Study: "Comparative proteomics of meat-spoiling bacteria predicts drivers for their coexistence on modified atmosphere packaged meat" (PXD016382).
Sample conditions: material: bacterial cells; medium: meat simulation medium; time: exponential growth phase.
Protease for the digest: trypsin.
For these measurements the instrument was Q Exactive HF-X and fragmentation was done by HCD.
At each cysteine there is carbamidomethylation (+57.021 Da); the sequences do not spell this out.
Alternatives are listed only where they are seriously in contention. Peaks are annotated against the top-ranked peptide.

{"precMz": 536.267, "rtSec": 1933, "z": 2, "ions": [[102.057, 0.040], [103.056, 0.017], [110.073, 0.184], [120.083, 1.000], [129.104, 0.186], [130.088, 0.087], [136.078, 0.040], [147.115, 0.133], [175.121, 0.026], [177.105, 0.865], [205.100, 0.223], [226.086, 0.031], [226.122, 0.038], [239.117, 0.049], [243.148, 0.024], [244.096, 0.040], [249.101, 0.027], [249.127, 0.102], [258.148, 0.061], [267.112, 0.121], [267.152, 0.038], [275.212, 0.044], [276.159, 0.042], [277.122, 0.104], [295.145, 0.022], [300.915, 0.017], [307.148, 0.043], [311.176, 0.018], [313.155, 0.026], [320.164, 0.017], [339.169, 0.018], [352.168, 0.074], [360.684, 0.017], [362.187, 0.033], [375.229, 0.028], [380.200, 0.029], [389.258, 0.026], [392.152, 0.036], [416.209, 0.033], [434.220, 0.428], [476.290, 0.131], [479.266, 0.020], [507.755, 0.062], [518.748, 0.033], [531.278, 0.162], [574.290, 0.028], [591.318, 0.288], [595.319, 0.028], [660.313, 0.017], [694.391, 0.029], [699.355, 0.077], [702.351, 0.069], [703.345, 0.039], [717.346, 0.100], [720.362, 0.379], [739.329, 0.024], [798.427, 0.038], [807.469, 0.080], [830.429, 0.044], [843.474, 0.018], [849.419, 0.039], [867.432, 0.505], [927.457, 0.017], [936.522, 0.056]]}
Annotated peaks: [(147.115, "y1"), (275.212, "y2"), (389.258, "y3"), (476.290, "y4"), (591.318, "y5"), (720.362, "y6"), (360.684, "y6++"), (867.432, "y7"), (434.220, "y7++"), (507.755, "y8++"), (205.100, "b2"), (352.168, "b3"), (129.104, "y1-H2O"), (130.088, "y1-NH3"), (574.290, "y5-NH3"), (702.351, "y6-H2O"), (849.419, "y7-H2O"), (177.105, "a2"), (243.148, "internal NK"), (249.127, "internal FE-CO"), (267.152, "internal FF-CO"), (277.122, "internal FE"), (295.145, "internal FF"), (392.152, "internal FED"), (102.057, "imm(E)"), (120.083, "imm(F)")]
Rank 1: GFFEDSNKK
Match confidence: almost certain
Runners-up: none
Bonds covered: 8 of 8
Neutral mass: 1070.519 Da
Stretches of unproven order: none